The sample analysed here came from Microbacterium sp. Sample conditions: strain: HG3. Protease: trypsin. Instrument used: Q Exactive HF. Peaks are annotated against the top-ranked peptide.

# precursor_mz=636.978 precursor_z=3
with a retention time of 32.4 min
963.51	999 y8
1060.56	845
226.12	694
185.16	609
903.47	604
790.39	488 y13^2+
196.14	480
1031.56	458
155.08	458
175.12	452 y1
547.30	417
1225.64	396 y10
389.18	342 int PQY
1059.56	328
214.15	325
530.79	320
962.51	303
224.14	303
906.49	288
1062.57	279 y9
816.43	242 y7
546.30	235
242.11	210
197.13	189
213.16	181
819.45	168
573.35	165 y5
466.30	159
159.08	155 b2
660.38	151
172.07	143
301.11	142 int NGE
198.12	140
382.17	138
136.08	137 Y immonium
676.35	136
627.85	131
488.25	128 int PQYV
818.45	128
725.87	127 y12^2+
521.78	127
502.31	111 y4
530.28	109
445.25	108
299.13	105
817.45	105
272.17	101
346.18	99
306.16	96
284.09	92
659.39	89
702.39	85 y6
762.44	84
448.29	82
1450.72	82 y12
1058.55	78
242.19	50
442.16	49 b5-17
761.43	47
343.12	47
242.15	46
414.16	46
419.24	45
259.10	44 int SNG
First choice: ASNGEPQYVFNEAAQKR, confident
Modified residues: none
Calculated monoisotopic mass: 1907.9126 Da
Intensity explained: 30%
Observed mass: 1907.912 Da
Residues whose order the peaks leave open: A1-S2, N3-G4, P6-Q7, A14-K16
Further peaks fit a co-eluting peptide: LVPGSGTITVNGR, charge 2, m/z 635.86; its peaks: 213.16 b2; 346.18 y3; 445.25 y4; 546.30 y5; 659.39 y6; 817.45 y8; 1058.55 y11